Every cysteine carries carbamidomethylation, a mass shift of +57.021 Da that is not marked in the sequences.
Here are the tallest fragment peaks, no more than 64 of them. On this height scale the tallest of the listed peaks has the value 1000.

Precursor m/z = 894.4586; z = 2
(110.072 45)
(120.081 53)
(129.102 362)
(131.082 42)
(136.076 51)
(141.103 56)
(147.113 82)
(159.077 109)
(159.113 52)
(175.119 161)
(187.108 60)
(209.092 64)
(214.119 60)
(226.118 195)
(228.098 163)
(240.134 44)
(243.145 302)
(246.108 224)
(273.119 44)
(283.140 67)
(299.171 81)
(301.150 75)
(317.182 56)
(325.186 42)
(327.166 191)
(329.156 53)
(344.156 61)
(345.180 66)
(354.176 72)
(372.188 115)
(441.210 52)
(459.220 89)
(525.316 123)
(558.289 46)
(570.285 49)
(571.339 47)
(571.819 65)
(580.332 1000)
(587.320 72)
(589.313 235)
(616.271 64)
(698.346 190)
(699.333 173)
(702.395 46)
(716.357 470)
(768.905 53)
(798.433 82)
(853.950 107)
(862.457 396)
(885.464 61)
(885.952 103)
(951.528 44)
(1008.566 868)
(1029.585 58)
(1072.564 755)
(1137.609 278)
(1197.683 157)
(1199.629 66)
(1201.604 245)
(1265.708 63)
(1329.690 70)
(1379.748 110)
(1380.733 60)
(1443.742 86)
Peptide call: SASVNKEPICLPGIM(ox)R - good
Chemical formula: C75H130N22O24S2; Theoretical neutral mass: 1786.9070 Da; Precursor error: -2.4 ppm; Bond coverage: 9 of 15; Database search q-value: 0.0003; Protein match: LIM domain only 7 (Lmo7, A0AAQ4VMW3); Measured neutral mass: 1786.903 Da; Order not fixed by the main ion series: S1-A2, P8-C10, P12-M15
Ion assignments: a2 131.082 | b2 159.077 | y1 175.119 | b3-H2O 228.098 | b3 246.108 | int SVN-H2O 283.140 | int SVN 301.150 | a4 317.182 | b4-H2O 327.166 | b4 345.180 | int NKE-H2O 354.176 | int NKE 372.188 | b5-H2O 441.210 | b5 459.220 | y5-CH4SO 525.316 | b6-NH3 570.285 | b6 587.320 | y5 589.313 | b7-H2O 698.346 | b7-NH3 699.333 | y6 702.395 | b7 716.357 | y7-CH4SO 798.433 | p-CH4SO²⁺ 862.457 | p-H2O²⁺ 885.464 | p-NH3²⁺ 885.952 | y9-CH4SO 1008.566 | y9 1072.564 | y10-CH4SO 1137.609 | y10 1201.604 | y11-CH4SO 1265.708 | y11 1329.690 | y12-CH4SO 1379.748 | y12 1443.742

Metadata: Organism of origin: Mus musculus. The study examines how the lncRNA EPR induces Mettl7a1 in mouse mammary gland cells and what METTL7A1 does in the cytoplasm. Mass spectrometry identified proteins co-purifying with FLAG-tagged METTL7A1 in NMuMG cells compared with mock cells, pointing to translation initiation factors and RNA-binding proteins. Cleaved with trypsin. Acquisition was done on Q Exactive.